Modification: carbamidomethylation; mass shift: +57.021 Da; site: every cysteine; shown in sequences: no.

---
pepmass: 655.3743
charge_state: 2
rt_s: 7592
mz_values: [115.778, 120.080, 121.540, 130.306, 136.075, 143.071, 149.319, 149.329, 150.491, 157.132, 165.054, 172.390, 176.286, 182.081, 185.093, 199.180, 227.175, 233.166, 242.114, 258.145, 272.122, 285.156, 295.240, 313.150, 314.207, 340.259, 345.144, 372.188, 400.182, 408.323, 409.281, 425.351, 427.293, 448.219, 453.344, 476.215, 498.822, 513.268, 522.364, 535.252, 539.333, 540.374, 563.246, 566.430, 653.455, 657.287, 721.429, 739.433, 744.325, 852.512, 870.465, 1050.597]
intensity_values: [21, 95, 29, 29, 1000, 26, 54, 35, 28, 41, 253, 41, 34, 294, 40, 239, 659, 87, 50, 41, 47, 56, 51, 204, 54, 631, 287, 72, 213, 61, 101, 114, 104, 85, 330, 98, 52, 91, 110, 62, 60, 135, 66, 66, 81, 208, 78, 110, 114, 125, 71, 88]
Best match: LLIILSPSGAYY - secure
Chemical formula: C64H100N12O17; Calculated mass: 1308.7329 Da; Mass error: +0.8 ppm; Bond coverage: 7 of 11; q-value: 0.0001; From protein: Probable branched-chain-amino-acid aminotransferase (ilvE, P63512); Neutral mass: 1308.734 Da; Termini: one end was not made by the enzyme; Residues the ladder does not order: P7-A10
Assigned peaks: imm(Y) at 136.075; y1 at 182.081; int(SP) at 185.093; a2 at 199.180; b2 at 227.175; int(PSG) at 242.114; int(SPS) at 272.122; int(PSGA) at 313.150; int(ILS) at 314.207; b3 at 340.259; y2 at 345.144; a4 at 425.351; int(IILS) at 427.293; b4 at 453.344; int(PSGAY) at 476.215; b5 at 566.430; b6 at 653.455; y6 at 657.287; y7 at 744.325

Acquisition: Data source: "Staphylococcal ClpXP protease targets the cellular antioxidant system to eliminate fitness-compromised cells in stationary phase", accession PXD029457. The specimen is from Staphylococcus aureus. enzyme=trypsin. The instrument was Orbitrap Fusion Lumos.